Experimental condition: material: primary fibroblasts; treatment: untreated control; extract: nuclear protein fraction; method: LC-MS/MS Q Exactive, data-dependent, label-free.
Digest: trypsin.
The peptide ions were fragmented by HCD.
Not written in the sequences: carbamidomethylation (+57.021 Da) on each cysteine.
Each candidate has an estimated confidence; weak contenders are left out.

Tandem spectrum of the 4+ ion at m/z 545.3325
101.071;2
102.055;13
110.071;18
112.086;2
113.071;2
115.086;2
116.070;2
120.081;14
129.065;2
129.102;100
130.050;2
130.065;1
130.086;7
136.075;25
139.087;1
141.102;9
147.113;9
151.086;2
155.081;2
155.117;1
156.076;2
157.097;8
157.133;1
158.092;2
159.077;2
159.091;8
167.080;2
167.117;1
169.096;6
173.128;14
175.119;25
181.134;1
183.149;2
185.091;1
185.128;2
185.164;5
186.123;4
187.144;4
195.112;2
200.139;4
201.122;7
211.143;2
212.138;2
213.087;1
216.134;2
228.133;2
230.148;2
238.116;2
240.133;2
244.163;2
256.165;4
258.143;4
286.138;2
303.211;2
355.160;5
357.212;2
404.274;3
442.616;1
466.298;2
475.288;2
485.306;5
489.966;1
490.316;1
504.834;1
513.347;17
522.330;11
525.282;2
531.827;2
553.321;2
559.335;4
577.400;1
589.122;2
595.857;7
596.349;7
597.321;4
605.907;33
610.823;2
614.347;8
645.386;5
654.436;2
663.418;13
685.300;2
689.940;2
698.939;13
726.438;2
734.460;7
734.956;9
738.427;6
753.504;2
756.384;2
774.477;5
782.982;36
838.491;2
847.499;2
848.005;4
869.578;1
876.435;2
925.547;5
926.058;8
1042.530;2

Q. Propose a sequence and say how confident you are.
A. KTVGVEPAADGKGVVVVIKRR
Estimated confidence: high, 98%
Not ruled out: none in contention

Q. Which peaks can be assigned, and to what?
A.
y_15(2+): 782.982
y_11(2+): 605.907
y_1: 175.119
y_9(2+): 513.347
y_13(2+): 698.939
y_12(2+): 663.418
imm(E): 102.055
y_15(3+): 522.330
y_14(2+) 13C: 734.956
b_6: 614.347
y_14(2+): 734.460
y_18(2+): 925.547
y_15-17(2+): 774.477
internal-PAAD: 355.160
b_5: 485.306
y_16(2+) 13C: 848.005
internal-VGV: 256.165
internal-TVG: 258.143
b_6-17: 597.321
y_11(3+): 404.274
y_1-17: 158.092
imm(R-17): 112.086
y_6-17: 753.504
internal-PAA: 240.133
y_16(2+): 847.499
y_16-18(2+): 838.491
b_2: 230.148
internal-TVGV: 357.212
b_2-18: 212.138
y_13(3+): 466.298
internal-GVE: 286.138
y_5-17: 654.436
y_13-18(2+): 689.940
y_9-17(2+): 504.834
y_12(3+): 442.616
y_10(2+): 577.400
y_14(3+): 489.966

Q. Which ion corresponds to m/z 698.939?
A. It is y_13(2+) at m/z 698.939: the last 13 residues (ADGKGVVVVIKRR), charge 2+.